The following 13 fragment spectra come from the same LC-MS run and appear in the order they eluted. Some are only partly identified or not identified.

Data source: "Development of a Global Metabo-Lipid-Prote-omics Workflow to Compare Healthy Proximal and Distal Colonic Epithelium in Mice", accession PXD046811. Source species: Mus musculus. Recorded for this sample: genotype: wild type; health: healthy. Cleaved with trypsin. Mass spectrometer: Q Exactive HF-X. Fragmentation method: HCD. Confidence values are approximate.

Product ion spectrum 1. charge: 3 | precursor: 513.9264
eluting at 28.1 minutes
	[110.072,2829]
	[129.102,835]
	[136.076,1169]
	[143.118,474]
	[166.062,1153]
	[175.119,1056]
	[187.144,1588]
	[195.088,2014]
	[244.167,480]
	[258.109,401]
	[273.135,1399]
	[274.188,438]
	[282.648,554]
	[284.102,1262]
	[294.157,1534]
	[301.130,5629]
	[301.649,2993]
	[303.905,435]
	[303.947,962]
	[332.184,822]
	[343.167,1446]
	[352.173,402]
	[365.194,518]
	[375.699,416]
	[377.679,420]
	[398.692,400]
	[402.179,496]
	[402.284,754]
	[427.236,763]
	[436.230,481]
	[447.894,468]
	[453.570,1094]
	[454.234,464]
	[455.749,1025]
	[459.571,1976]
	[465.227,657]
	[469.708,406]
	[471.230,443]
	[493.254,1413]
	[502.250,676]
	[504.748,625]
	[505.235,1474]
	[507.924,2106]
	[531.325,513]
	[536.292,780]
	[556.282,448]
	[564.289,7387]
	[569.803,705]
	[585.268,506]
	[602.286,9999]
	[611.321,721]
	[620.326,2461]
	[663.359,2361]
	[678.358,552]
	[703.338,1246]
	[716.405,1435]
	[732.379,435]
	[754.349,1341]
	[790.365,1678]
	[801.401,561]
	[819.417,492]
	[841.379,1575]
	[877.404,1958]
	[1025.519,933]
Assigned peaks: {"175.119": "y1 +R", "505.235": "y4 +SNE", "602.286": "y5 +P", "301.649": "y5^2+", "703.338": "y6 +T", "352.173": "y6^2+", "790.365": "y7 +S", "877.404": "y8 +S", "195.088": "b2 +GH", "294.157": "b3 +V", "365.194": "b4 +A", "436.230": "b5 +A", "493.254": "b6 +G", "564.289": "b7 +A", "282.648": "b7^2+", "663.359": "b8 +V", "332.184": "b8^2+", "375.699": "b9^2+ +S", "585.268": "y5-NH3", "343.167": "y6-H2O^2+", "732.379": "b9-H2O", "819.417": "b10-H2O", "536.292": "a7", "507.924": "prec-H2O^3+", "110.072": "Imm-H"}
Best match: GHVAAGAVSSTPSNER
ID confidence: high
Other possibilities: none
Explained intensity: 55% | Source protein: Synemin (Synm, Q70IV5) | Taxon: Mus musculus | Precursor neutral mass: 1538.757 Da | Termini: one end was not made by the enzyme

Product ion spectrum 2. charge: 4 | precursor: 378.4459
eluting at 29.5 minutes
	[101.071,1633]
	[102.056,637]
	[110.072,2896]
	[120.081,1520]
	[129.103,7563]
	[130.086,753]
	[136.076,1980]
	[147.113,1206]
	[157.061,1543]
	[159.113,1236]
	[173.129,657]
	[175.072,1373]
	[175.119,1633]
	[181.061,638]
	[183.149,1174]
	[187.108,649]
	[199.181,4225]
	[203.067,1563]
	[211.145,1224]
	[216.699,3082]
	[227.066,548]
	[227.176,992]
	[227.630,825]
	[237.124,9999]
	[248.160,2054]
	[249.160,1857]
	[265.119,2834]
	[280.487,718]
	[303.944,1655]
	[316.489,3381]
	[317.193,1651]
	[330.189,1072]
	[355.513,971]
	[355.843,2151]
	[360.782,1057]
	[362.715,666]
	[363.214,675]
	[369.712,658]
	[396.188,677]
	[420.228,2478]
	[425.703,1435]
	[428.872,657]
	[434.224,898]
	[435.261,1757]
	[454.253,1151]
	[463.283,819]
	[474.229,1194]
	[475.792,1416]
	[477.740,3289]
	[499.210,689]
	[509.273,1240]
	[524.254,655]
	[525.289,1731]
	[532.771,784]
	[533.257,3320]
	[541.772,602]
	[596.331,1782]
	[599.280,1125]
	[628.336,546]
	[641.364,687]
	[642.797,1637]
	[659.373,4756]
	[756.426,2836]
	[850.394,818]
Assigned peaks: {"175.119": "y1 +R", "317.193": "y3 +AA", "454.253": "y4 +H", "227.630": "y4^2+", "525.289": "y5 +A", "596.331": "y6 +A", "362.715": "y7^2+ +K", "420.228": "y8^2+ +D", "280.487": "y8^3+", "477.740": "y9^2+ +N[Deamidated]", "541.772": "y10^2+ +Q", "599.280": "y11^2+ +D", "642.797": "y12^2+ +S", "428.872": "y12^3+", "227.176": "b2 +LL", "532.771": "y10-H2O^2+", "533.257": "y10-NH3^2+", "199.181": "a2", "101.071": "Imm-Q", "110.072": "Imm-H"}
Best match: LLSDQN[Deamidated]DKAAHAAR
ID confidence: very high
Other possibilities: none
Explained intensity: 31% | Source protein: Lamin-B2 (Lmnb2, P21619) | Taxon: Mus musculus | Precursor neutral mass: 1509.754 Da

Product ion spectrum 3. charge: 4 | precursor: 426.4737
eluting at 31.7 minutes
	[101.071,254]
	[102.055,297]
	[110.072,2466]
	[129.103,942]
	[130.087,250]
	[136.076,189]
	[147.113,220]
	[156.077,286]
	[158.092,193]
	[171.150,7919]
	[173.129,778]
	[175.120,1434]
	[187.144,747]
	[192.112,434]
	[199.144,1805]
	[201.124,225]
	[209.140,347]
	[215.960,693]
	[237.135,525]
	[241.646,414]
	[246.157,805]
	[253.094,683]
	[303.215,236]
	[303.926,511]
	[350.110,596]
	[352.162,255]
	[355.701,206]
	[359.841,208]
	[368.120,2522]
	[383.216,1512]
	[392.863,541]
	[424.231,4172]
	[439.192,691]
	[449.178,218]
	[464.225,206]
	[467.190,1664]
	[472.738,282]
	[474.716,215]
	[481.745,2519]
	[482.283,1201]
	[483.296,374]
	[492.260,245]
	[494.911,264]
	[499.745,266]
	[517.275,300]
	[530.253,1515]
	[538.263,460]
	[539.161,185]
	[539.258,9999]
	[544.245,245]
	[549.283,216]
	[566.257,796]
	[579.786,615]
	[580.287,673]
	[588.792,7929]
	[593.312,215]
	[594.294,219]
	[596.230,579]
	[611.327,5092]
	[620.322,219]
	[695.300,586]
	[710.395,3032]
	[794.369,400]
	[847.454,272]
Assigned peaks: {"175.120": "y1 +R", "246.157": "y2 +A", "383.216": "y3 +H", "192.112": "y3^2+", "482.283": "y4 +V", "241.646": "y4^2+", "710.395": "y6 +ID", "355.701": "y6^2+", "593.312": "y10^2+", "158.092": "y1-NH3", "580.287": "y5-NH3", "101.071": "a1", "110.072": "Imm-H"}
Best match: QKIM[Oxidation]TIC[Carbamidomethyl]TIDVHAR selected as M+1
ID confidence: moderate
Other possibilities: Q[Deamidated]KIM[Oxidation]TIC[Carbamidomethyl]TIDVHAR [very low]
Deamidation and a 13C precursor both add about 1 Da.
Precursor neutral mass: 1701.866 Da (M+1 peak)

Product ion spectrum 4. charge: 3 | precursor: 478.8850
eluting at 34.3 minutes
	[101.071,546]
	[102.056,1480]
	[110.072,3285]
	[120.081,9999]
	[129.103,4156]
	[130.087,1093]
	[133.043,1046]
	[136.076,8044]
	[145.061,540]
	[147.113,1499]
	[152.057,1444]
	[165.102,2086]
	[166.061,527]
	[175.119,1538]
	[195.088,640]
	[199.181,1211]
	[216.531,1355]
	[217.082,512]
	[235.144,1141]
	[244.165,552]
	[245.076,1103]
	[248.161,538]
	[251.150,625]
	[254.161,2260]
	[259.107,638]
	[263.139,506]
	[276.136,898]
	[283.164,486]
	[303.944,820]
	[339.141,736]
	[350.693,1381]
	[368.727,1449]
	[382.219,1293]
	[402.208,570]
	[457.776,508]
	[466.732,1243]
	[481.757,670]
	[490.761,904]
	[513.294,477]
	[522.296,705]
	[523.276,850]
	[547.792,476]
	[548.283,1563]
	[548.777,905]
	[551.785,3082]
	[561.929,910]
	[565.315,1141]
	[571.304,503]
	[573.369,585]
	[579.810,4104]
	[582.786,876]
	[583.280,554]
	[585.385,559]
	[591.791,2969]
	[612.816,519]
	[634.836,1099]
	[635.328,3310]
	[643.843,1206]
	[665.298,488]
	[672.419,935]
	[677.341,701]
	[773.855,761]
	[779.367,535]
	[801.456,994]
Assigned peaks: {"175.119": "y1 +R", "402.208": "y8^2+", "466.732": "y9^2+ +E", "523.276": "y10^2+ +L", "551.785": "y11^2+ +G", "145.061": "a2", "102.056": "Imm-E", "133.043": "Imm-C(cam)"}
Best match: DGC[Carbamidomethyl]GLETAAGN[Deamidated]GRR
ID confidence: moderate
Other possibilities: none
Precursor neutral mass: 1433.633 Da

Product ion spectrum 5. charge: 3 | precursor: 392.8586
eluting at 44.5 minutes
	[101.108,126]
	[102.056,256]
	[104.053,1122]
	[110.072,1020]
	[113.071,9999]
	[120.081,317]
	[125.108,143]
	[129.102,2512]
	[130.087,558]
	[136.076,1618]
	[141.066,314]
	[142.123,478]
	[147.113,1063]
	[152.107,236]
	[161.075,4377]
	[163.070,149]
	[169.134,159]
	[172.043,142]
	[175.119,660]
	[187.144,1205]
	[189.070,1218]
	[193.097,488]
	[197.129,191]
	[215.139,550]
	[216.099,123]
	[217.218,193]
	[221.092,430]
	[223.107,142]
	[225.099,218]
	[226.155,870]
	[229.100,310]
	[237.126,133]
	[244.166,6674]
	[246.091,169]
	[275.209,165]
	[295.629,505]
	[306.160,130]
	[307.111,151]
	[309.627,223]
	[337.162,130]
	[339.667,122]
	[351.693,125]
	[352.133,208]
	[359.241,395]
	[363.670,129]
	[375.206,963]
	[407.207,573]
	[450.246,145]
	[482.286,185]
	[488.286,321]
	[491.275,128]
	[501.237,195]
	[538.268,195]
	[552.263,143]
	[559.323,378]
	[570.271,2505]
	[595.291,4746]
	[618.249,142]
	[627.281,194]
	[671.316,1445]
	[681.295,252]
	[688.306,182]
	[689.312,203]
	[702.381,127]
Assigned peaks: {"175.119": "y1 +R", "359.241": "y3 +AL", "488.286": "y4 +E", "559.323": "y5 +A", "618.249": "b5", "309.627": "b5^2+", "229.100": "a2", "102.056": "Imm-E", "110.072": "Imm-H"}
Best match: C[Pyro-carbamidomethyl]LHSHAEALR
ID confidence: very low
Other possibilities: AATQNTQSMPK [very low]
The fragments do not clearly separate these candidates.
Precursor neutral mass: 1175.554 Da

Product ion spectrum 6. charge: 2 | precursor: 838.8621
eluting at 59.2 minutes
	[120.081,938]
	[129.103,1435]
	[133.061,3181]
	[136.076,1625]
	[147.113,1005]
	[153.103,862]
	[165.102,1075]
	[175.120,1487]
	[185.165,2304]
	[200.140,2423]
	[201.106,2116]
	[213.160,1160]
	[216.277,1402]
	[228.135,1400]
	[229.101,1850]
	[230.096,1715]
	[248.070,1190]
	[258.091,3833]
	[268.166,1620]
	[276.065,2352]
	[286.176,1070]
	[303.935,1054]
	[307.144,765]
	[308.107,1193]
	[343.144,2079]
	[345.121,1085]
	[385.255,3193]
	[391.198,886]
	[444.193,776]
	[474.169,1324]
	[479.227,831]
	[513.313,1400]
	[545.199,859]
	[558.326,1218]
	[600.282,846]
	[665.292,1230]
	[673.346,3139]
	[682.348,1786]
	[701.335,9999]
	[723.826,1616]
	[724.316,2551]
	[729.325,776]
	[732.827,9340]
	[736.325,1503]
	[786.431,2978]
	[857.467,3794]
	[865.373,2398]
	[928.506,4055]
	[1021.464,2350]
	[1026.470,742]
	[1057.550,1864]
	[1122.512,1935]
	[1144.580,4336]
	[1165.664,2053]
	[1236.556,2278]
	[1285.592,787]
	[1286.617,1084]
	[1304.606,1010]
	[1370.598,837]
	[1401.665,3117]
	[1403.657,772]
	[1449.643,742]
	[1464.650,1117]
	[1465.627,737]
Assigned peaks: {"175.120": "y1 +R", "385.255": "y3 +PI", "513.313": "y4 +Q", "673.346": "y5 +C[Carbamidomethyl]", "786.431": "y6 +L", "857.467": "y7 +A", "928.506": "y8 +A", "1057.550": "y9 +E", "1144.580": "y10 +S", "1304.606": "y11 +C[Carbamidomethyl]", "1401.665": "y12 +P", "701.335": "y12^2+", "276.065": "b2 +DC[Carbamidomethyl]", "248.070": "a2", "345.121": "a3", "474.169": "internal-PC[Carbamidomethyl]SE", "545.199": "internal-PC[Carbamidomethyl]SEA"}
Best match: DC[Carbamidomethyl]PC[Carbamidomethyl]SEAALC[Carbamidomethyl]QPIR
ID confidence: very high
Other possibilities: none
Explained intensity: 38% | Source protein: Di-N-acetylchitobiase (Ctbs, Q8R242) | Taxon: Mus musculus | Precursor neutral mass: 1675.710 Da | Termini: one end was not made by the enzyme

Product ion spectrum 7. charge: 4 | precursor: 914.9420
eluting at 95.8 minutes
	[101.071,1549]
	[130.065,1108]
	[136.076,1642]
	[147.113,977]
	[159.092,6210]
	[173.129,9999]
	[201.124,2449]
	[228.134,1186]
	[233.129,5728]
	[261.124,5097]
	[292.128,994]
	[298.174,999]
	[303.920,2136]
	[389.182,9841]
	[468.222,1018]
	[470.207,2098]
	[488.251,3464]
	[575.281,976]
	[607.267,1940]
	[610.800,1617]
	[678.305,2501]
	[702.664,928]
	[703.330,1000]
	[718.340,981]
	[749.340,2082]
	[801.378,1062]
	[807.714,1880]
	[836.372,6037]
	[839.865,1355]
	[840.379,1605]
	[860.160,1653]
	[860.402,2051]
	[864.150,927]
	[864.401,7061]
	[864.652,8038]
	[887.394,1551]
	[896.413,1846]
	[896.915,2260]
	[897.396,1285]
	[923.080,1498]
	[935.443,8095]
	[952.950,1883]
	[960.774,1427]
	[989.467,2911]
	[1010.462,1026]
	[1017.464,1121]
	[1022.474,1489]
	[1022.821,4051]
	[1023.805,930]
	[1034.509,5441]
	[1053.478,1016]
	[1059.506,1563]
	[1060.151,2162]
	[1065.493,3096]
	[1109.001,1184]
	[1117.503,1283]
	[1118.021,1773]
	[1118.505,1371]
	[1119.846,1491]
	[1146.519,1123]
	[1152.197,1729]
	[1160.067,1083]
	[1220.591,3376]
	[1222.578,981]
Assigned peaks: {"147.113": "y1 +K", "470.207": "y3 +C[Carbamidomethyl]Y", "607.267": "y4 +H", "678.305": "y5 +A", "749.340": "y6 +A", "836.372": "y7 +S", "935.443": "y8 +V", "468.222": "y8^2+", "1034.509": "y9 +V", "1220.591": "y10 +W", "610.800": "y10^2+", "488.251": "b4", "1146.519": "b21-NH3^2+", "389.182": "internal-PYQ", "575.281": "internal-PYQVS", "101.071": "Imm-Q", "136.076": "Imm-Y", "159.092": "Imm-W"}
Best match: VPYQVSLNSGYHFC[Carbamidomethyl]GGSLINDQWVVSAAHC[Carbamidomethyl]YK
ID confidence: high
Other possibilities: none
Explained intensity: 37% | Precursor neutral mass: 3655.739 Da | Termini: one end was not made by the enzyme

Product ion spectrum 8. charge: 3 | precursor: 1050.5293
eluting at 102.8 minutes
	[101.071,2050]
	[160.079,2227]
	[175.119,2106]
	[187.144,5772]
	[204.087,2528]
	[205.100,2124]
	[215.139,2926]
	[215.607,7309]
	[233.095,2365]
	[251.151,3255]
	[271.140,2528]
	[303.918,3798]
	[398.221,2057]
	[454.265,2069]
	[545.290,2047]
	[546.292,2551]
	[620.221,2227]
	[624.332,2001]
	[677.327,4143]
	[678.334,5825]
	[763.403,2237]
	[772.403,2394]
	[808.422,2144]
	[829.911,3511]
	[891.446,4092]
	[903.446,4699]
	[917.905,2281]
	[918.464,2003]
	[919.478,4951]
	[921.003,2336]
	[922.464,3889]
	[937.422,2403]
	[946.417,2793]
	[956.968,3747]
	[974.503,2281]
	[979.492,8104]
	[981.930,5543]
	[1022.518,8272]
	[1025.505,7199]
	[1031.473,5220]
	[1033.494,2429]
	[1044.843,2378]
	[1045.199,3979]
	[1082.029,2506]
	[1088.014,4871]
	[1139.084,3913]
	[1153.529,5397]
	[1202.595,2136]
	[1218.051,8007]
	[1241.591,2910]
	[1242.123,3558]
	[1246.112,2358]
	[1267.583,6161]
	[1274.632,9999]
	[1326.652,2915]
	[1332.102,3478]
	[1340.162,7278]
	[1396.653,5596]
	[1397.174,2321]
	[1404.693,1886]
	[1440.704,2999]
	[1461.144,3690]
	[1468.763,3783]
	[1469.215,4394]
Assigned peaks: {"1241.591": "y23^2+", "1326.652": "y25^2+ +AV", "1404.693": "y27^2+ +GV", "271.140": "b3 +AAQ", "1044.843": "prec-NH3^3+", "101.071": "Imm-Q"}
Best match: AAQAGVAVGDWVLNIDGENAGSLTHIEAQN[Deamidated]K
ID confidence: very low
Other possibilities: AAQAGVAVGDWVLN[Deamidated]IDGENAGSLTHIEAQNK [very low]; AAQAGVAVGDWVLNIDGEN[Deamidated]AGSLTHIEAQNK [very low]
Too few site-determining ions to place the modification firmly.
Precursor neutral mass: 3148.566 Da

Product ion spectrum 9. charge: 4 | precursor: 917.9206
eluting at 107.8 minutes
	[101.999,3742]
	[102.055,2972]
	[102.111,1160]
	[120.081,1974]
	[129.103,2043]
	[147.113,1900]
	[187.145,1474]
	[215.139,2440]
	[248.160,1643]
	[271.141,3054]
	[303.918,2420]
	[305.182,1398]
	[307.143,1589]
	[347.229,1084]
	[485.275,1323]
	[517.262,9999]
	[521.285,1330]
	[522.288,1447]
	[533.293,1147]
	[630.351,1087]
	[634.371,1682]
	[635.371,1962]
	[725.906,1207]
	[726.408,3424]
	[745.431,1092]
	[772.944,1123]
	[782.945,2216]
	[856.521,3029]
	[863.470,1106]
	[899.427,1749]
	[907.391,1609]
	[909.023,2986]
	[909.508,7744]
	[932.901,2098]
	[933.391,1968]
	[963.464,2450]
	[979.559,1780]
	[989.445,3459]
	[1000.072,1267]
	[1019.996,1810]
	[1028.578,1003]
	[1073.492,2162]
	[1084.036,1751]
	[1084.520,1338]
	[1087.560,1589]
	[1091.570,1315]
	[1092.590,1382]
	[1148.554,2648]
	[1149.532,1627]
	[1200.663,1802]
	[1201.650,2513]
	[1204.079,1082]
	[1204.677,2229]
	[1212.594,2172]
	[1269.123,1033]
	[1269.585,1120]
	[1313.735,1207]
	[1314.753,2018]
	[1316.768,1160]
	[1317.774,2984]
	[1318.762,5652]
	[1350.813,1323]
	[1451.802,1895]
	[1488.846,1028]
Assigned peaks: no ion series assigned
Best match: no peptide assigned
Precursor neutral mass: 3667.653 Da

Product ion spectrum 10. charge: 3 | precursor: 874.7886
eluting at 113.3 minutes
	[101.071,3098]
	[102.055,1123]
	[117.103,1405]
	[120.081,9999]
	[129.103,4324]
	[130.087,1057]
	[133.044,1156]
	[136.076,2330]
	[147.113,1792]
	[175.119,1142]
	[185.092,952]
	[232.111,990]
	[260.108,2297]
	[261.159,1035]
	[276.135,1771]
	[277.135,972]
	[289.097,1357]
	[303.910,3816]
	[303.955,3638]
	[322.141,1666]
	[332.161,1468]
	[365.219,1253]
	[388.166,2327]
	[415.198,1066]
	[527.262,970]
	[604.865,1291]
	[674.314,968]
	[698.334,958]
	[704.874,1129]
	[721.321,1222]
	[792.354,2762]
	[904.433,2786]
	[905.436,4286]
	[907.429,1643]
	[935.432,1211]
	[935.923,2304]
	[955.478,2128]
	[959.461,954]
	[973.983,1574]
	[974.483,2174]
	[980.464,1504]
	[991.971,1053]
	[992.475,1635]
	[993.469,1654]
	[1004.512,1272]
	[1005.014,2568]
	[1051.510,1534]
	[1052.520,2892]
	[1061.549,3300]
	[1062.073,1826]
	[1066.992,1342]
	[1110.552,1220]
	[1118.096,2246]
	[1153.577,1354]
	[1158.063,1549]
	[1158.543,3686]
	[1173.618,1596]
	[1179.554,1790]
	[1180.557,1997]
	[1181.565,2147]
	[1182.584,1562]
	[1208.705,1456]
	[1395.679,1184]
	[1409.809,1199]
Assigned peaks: {"147.113": "y1 +K", "365.219": "y3 +FA", "955.478": "y16^2+", "1005.014": "y17^2+ +V", "1061.549": "y18^2+ +L", "1118.096": "y19^2+ +L", "260.108": "b2 +VC[Carbamidomethyl]", "388.166": "b3 +Q", "129.103": "y1-H2O", "130.087": "y1-NH3", "1173.618": "y20-NH3^2+", "232.111": "a2", "101.071": "Imm-Q", "102.055": "Imm-E", "120.081": "Imm-F", "133.044": "Imm-C(cam)"}
Best match: VC[Carbamidomethyl]QLLVN[Deamidated]EQEPC[Carbamidomethyl]KFLLDAVFAK
ID confidence: low
Other possibilities: VC[Carbamidomethyl]QLLVNEQ[Deamidated]EPC[Carbamidomethyl]KFLLDAVFAK [very low]
Too few site-determining ions to place the modification firmly.
Precursor neutral mass: 2621.344 Da

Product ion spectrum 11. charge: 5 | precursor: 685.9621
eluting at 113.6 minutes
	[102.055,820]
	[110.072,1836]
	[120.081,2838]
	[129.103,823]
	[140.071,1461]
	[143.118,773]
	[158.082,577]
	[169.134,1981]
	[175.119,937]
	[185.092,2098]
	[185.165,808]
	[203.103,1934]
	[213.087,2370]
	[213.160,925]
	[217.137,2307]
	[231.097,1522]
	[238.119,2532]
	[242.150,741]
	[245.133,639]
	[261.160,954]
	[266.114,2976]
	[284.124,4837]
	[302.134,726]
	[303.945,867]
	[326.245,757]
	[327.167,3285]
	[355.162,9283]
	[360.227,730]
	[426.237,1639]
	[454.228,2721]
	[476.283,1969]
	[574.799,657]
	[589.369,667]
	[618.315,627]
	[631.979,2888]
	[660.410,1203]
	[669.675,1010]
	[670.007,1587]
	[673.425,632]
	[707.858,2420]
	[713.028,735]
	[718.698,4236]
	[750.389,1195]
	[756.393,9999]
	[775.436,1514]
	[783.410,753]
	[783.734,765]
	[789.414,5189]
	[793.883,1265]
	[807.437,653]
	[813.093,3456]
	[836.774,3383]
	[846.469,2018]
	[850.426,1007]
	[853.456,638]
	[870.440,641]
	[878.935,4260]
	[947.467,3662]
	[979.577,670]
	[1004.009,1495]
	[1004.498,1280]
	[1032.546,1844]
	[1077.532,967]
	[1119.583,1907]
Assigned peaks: no ion series assigned
Best match: no confident match
Precursor neutral mass: 3424.774 Da

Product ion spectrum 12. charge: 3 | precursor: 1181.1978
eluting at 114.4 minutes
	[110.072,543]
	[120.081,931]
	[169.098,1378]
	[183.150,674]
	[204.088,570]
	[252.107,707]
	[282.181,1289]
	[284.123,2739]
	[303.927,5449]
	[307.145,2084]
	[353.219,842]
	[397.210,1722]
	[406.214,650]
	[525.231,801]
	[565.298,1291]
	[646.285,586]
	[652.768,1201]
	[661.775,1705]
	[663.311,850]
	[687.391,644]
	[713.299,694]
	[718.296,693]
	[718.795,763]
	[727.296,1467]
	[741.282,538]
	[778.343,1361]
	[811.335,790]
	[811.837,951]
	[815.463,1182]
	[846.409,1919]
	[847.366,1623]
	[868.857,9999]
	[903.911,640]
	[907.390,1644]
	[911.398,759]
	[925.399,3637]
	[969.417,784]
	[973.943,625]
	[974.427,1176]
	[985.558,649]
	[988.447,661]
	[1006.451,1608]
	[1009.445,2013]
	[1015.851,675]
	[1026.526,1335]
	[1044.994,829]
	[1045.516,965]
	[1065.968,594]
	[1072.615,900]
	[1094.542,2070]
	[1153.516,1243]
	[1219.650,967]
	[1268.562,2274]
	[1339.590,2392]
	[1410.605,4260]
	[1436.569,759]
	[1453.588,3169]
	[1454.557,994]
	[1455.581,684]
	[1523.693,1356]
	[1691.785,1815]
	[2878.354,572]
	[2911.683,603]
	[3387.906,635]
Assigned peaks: {"307.145": "y2 +C[Carbamidomethyl]K", "406.214": "y3 +V", "663.311": "y5 +QE", "778.343": "y6 +D", "907.390": "y7 +E", "1006.451": "y8 +V", "1153.516": "y9 +F", "1268.562": "y10 +D", "1339.590": "y11 +A", "1410.605": "y12 +A", "1523.693": "y13 +I", "1691.785": "y15 +PA", "846.409": "y15^2+", "1454.557": "b12", "811.837": "b14^2+ +PA", "974.427": "b17^2+ +DLP", "646.285": "y5-NH3", "988.447": "y8-H2O", "661.775": "y11-NH3^2+", "1436.569": "b12-H2O", "718.795": "b12-H2O^2+", "282.181": "internal-LPA", "284.123": "internal-PAD", "353.219": "internal-PAIA", "397.210": "internal-PADL", "565.298": "internal-PADLPA", "110.072": "Imm-H", "120.081": "Imm-F"}
Best match: [Formyl]-AHC[Carbamidomethyl]LSEVEHDTM[Oxidation]PADLPAIAADFVEDQEVC[Carbamidomethyl]K
ID confidence: very low
Other possibilities: AHC[Carbamidomethyl]LS[Formyl]EVEHDTM[Oxidation]PADLPAIAADFVEDQEVC[Carbamidomethyl]K [very low]
Too few site-determining ions to place the modification firmly.
Precursor neutral mass: 3540.572 Da

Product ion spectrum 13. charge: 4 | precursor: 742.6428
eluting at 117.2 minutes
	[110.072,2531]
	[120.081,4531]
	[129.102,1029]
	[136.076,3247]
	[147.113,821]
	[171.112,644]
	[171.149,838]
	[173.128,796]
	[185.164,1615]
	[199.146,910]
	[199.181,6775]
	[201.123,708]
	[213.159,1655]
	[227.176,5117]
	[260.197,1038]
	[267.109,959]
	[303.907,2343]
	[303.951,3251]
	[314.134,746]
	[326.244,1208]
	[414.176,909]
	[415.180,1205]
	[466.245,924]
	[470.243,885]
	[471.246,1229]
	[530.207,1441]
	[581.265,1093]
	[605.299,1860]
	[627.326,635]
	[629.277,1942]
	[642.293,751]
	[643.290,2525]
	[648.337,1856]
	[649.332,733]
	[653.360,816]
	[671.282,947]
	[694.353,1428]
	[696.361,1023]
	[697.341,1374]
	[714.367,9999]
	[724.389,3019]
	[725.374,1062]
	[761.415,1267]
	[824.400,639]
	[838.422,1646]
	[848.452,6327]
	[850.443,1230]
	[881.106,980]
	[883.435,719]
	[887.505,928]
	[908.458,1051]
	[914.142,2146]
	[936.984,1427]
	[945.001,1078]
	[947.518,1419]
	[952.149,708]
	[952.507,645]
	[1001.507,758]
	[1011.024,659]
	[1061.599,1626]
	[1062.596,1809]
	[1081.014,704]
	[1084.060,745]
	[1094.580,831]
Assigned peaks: {"147.113": "y1 +K", "260.197": "y2 +L", "648.337": "y5 +MQE", "761.415": "y6 +L", "848.452": "y7 +S", "947.518": "y8 +V", "1094.580": "y9 +F", "850.443": "y14^2+", "824.400": "y21^3+", "881.106": "y23^3+ +VA", "914.142": "y24^3+ +V", "227.176": "b2 +IL", "326.244": "b3 +V", "936.984": "b17^2+", "129.102": "y1-H2O", "1001.507": "b18-H2O^2+", "199.181": "a2", "120.081": "Imm-F"}
Best match: ILVVADNNKDGKISFEEFVSLMQELK selected as M+1
ID confidence: low
Other possibilities: ILVVADN[Deamidated]NKDGKISFEEFVSLMQELK [very low]; ILVVADNN[Deamidated]KDGKISFEEFVSLMQELK [very low]
Source protein: Plastin-1 (Pls1, Q3V0K9) | Taxon: Mus musculus | Precursor neutral mass: 2966.542 Da (M+1 peak)